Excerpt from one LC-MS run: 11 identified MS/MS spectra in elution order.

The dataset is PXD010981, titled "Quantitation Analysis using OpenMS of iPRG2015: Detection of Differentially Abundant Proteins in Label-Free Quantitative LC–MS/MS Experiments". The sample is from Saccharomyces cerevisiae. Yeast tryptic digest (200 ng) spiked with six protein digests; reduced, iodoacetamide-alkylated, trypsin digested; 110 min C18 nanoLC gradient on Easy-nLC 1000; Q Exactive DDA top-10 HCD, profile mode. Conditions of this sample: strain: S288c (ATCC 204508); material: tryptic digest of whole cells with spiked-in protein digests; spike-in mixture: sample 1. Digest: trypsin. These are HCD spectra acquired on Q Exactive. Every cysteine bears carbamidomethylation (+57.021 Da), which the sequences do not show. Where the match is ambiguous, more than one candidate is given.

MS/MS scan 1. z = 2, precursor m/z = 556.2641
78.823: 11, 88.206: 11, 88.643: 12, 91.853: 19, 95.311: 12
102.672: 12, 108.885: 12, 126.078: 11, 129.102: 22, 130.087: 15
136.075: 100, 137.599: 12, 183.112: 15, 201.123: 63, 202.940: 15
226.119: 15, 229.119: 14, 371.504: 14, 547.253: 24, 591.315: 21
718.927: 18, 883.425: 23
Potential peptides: {"EVYESNKDK": "probable, 90%"}
Matched peaks:
- 136.075: imm Y
- 201.123: a2
- 547.253: precursor-H2O++
- 883.425: y7
- 129.102: y1-H2O
- 591.315: y5
- 130.087: y1-NH3
- 229.119: b2

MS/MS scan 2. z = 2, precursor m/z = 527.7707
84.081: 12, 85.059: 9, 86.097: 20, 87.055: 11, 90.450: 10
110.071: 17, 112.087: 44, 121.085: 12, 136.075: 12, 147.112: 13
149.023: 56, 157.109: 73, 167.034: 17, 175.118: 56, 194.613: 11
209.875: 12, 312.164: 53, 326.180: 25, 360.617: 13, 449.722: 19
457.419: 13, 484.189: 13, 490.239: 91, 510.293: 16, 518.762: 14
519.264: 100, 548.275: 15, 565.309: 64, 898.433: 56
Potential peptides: {"RPPVDSNNR": "probable, 90%"}
Matched peaks:
- 519.264: precursor-NH3++
- 490.239: y4
- 157.109: y1-H2O
- 565.309: b5
- 175.118: y1
- 898.433: y8
- 112.087: imm R-NH3
- 449.722: y8++
- 548.275: b5-NH3
- 518.762: precursor-H2O++
- 87.055: imm N

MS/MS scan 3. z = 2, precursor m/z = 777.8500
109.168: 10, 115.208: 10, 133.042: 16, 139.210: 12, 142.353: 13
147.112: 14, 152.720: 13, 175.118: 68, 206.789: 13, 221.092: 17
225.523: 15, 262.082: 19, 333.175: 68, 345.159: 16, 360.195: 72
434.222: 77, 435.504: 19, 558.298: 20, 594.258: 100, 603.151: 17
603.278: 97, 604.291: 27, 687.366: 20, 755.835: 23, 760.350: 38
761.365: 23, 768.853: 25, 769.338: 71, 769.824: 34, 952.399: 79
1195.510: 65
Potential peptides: {"YGSTNTRGDNEGQR": "probable, 90%"}
Matched peaks:
- 603.278: y5
- 952.399: b9
- 360.195: y3
- 769.338: precursor-NH3++
- 175.118: y1
- 221.092: b2

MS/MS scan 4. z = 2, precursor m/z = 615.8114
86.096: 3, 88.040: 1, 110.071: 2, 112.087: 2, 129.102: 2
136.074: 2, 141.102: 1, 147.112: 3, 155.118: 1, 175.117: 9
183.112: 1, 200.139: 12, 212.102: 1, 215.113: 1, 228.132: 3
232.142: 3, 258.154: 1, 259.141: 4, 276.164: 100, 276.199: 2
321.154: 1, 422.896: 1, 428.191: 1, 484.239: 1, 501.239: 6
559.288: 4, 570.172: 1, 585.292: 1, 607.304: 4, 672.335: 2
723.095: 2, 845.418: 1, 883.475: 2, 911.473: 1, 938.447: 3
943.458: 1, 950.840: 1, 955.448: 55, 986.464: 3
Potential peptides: {"NISSNRPADTR": "probable, 90%"}
Matched peaks:
- 276.164: y2
- 955.448: b9
- 200.139: a2
- 175.117: y1
- 259.141: y2-NH3
- 228.132: b2
- 86.096: imm L/I
- 672.335: b6
- 112.087: imm R-NH3
- 88.040: imm D
- 258.154: y2-H2O

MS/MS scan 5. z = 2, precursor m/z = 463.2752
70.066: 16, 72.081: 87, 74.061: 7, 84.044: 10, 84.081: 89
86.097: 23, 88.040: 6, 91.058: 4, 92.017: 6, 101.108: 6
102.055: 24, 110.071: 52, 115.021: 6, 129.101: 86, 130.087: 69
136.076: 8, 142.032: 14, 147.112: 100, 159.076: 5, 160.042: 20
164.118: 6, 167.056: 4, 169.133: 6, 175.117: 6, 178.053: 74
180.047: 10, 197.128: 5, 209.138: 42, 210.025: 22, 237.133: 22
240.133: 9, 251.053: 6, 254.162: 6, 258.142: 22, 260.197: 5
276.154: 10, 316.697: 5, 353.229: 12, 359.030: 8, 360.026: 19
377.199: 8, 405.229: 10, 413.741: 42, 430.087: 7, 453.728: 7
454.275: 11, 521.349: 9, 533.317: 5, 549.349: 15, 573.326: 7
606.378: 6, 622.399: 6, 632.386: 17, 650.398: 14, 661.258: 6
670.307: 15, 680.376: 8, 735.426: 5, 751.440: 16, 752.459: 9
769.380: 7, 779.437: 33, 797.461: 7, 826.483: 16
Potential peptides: {"VPRPVTEK": "secure, 99%"}
Matched peaks:
- 147.112: y1
- 84.081: imm K-NH3
- 72.081: imm V
- 129.101: y1-H2O
- 130.087: y1-NH3
- 413.741: y7++
- 779.437: b7
- 102.055: imm E
- 258.142: y2-H2O
- 632.386: b6-H2O
- 751.440: a7
- 826.483: y7
- 70.066: imm P
- 549.349: b5
- 650.398: b6
- 353.229: b3
- 454.275: precursor-H2O++
- 405.229: y7-NH3++
- 84.044: imm E-H2O
- 276.154: y2
- 377.199: y3
- 573.326: y5
- 74.061: imm T
- 254.162: int PR
- 622.399: a6
- 169.133: a2
- 101.108: imm K
- 316.697: b6-H2O++
- 197.128: b2

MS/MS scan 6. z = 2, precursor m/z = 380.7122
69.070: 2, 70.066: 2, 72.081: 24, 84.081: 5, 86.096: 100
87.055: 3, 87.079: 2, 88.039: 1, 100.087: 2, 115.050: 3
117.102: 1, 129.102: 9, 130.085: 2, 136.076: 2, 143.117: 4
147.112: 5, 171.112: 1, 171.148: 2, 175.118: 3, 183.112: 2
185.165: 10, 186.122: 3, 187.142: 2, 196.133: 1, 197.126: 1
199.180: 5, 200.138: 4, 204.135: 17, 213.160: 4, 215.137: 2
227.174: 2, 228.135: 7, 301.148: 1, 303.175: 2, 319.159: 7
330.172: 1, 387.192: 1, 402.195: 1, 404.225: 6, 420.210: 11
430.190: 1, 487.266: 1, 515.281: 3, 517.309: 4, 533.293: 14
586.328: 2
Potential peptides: {"GGILTDGK": "secure, 99%"}
Matched peaks:
- 86.096: imm L/I
- 204.135: y2
- 533.293: y5
- 420.210: y4
- 129.102: y1-H2O
- 228.135: b3
- 319.159: y3
- 84.081: imm K-NH3
- 147.112: y1
- 199.180: int IL-CO
- 143.117: int GI-CO
- 200.138: a3
- 87.055: a2
- 186.122: y2-H2O
- 115.050: b2
- 515.281: y5-H2O
- 187.142: int LT-CO
- 130.085: y1-NH3
- 215.137: int LT
- 227.174: int IL
- 402.195: y4-H2O
- 171.112: int GI
- 197.126: int LT-H2O
- 301.148: y3-H2O
- 88.039: imm D

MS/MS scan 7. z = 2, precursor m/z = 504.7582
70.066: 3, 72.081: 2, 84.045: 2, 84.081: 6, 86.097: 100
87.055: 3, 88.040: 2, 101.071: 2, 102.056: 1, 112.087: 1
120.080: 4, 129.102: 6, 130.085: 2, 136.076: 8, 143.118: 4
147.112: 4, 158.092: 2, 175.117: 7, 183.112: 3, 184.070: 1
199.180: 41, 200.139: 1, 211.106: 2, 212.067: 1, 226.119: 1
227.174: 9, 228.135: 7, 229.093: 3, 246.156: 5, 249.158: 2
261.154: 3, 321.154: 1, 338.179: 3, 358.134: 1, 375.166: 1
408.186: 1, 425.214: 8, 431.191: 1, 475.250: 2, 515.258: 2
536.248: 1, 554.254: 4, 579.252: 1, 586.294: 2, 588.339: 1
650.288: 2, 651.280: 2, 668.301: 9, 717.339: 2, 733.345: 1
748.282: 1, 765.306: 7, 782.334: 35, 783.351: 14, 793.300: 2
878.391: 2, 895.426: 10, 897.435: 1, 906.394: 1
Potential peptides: {"ILNNESYR": "secure, 99%"}
Matched peaks:
- 86.097: imm L/I
- 199.180: a2
- 782.334: y6
- 895.426: y7
- 227.174: b2
- 668.301: y5
- 136.076: imm Y
- 425.214: y3
- 175.117: y1
- 765.306: y6-NH3
- 228.135: int LN
- 554.254: y4
- 87.055: imm N
- 338.179: y2
- 229.093: int NN
- 878.391: y7-NH3
- 84.045: imm E-H2O
- 651.280: y5-NH3
- 650.288: y5-H2O
- 158.092: y1-NH3
- 321.154: y2-NH3
- 358.134: int NNE
- 200.139: int LN-CO
- 536.248: y4-H2O
- 408.186: y3-NH3
- 102.056: imm E
- 112.087: imm R-NH3

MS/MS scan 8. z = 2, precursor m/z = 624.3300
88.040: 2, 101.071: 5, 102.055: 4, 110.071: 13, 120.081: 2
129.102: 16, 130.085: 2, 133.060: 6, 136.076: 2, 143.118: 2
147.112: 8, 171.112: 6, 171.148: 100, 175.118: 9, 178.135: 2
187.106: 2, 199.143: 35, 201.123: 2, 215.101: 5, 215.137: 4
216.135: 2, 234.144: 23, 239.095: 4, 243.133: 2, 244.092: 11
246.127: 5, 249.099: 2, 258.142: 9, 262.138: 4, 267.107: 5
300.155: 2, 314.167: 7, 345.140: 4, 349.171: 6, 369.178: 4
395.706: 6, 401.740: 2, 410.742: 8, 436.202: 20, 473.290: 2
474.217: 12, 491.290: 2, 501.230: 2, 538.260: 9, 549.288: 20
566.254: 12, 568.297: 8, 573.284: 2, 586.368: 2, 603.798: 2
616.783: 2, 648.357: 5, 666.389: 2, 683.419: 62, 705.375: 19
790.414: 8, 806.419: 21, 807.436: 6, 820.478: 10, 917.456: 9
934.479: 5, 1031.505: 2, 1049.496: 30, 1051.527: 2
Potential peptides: {"VVDQTGVLSDSK": "probable, 90%"}
Matched peaks:
- 171.148: a2
- 199.143: b2
- 1049.496: y10
- 234.144: y2
- 806.419: y8
- 549.288: y5
- 436.202: y4
- 705.375: y7
- 129.102: y1-H2O
- 244.092: int DQ
- 258.142: int TGV
- 917.456: y9-NH3
- 147.112: y1
- 314.167: b3
- 349.171: y3
- 215.101: int VD
- 648.357: y6
- 101.071: imm Q
- 934.479: y9
- 345.140: int DQT
- 187.106: int VD-CO
- 130.085: y1-NH3
- 1031.505: y10-H2O
- 201.123: int LS
- 216.135: y2-H2O
- 88.040: imm D

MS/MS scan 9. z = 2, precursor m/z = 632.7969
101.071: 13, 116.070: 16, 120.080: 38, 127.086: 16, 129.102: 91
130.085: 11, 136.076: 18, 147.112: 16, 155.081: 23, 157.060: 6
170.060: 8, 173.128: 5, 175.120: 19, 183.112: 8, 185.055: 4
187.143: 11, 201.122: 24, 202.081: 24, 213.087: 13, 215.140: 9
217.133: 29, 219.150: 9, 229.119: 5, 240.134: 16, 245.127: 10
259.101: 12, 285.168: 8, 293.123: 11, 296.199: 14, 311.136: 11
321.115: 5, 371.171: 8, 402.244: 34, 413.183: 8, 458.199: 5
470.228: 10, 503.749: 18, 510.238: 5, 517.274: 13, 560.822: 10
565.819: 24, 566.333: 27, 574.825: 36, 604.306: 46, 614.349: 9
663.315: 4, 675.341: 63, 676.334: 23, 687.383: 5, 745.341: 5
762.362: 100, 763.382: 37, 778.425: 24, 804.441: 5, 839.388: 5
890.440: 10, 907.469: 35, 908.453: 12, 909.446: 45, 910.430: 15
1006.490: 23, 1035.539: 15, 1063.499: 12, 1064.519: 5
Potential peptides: {"SNGPFSASDLNR": "secure, 99%"}
Matched peaks:
- 762.362: y7
- 675.341: y6
- 604.306: y5
- 909.446: y8
- 120.080: imm F
- 402.244: y3
- 202.081: b2
- 1006.490: y9
- 175.120: y1
- 503.749: y9++
- 517.274: y4
- 259.101: b3
- 1063.499: y10
- 745.341: y7-NH3
- 185.055: b2-NH3

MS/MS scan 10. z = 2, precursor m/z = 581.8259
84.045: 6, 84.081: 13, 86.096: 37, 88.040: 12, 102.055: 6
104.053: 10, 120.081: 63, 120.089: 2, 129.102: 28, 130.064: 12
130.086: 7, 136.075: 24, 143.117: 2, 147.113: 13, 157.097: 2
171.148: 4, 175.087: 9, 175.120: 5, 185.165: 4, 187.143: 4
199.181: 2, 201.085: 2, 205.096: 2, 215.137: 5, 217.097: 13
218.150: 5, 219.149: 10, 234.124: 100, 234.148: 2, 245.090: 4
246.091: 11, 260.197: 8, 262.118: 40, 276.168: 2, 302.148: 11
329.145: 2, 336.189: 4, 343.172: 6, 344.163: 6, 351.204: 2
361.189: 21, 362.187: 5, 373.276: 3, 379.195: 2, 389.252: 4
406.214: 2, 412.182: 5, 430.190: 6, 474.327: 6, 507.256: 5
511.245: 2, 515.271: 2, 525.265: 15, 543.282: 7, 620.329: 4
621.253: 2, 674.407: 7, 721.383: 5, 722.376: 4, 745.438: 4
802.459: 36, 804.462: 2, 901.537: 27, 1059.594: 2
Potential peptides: {"NFVGAAETIIK": "secure, 99%"}
Matched peaks:
- 234.124: a2
- 120.081: imm F
- 262.118: b2
- 86.096: imm L/I
- 802.459: y8
- 129.102: y1-H2O
- 901.537: y9
- 361.189: b3
- 84.081: imm K-NH3
- 147.113: y1
- 260.197: y2
- 130.086: y1-NH3
- 674.407: y6
- 102.055: imm E
- 474.327: y4
- 84.045: imm E-H2O
- 344.163: b3-NH3
- 343.172: b3-H2O
- 215.137: int TI
- 245.090: b2-NH3
- 745.438: y7
- 187.143: int TI-CO
- 373.276: y3
- 329.145: int GAAE
- 157.097: int VG
- 201.085: int AE

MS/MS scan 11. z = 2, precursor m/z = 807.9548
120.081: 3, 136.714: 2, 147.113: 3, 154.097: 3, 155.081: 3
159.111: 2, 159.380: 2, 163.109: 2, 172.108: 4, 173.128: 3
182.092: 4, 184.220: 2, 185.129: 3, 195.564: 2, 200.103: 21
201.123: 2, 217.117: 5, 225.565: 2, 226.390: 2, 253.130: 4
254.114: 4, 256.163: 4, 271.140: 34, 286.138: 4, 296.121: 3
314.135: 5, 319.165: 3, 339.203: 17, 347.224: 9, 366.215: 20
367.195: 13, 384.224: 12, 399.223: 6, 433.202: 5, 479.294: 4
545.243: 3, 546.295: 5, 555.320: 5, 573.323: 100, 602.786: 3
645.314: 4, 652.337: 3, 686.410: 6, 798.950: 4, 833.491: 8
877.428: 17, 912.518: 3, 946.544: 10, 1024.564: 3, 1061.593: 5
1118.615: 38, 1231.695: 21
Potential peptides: {"QAALIGDLFIPESLK": "secure, 99%"}
Matched peaks:
- 573.323: y5
- 1118.615: y10
- 271.140: b3
- 1231.695: y11
- 200.103: b2
- 366.215: b4-H2O
- 367.195: b4-NH3
- 384.224: b4
- 946.544: y8
- 347.224: y3
- 833.491: y7
- 399.223: int LIGD
- 686.410: y6
- 314.135: int PES
- 555.320: y5-H2O
- 1061.593: y9
- 172.108: a2
- 286.138: int IGD
- 182.092: b2-H2O
- 254.114: b3-NH3
- 253.130: b3-H2O
- 798.950: precursor-H2O++
- 479.294: b5-H2O
- 120.081: imm F
- 652.337: b7-NH3
- 1024.564: b10-H2O
- 147.113: y1
- 173.128: int SL-CO
- 185.129: int AL
- 201.123: int SL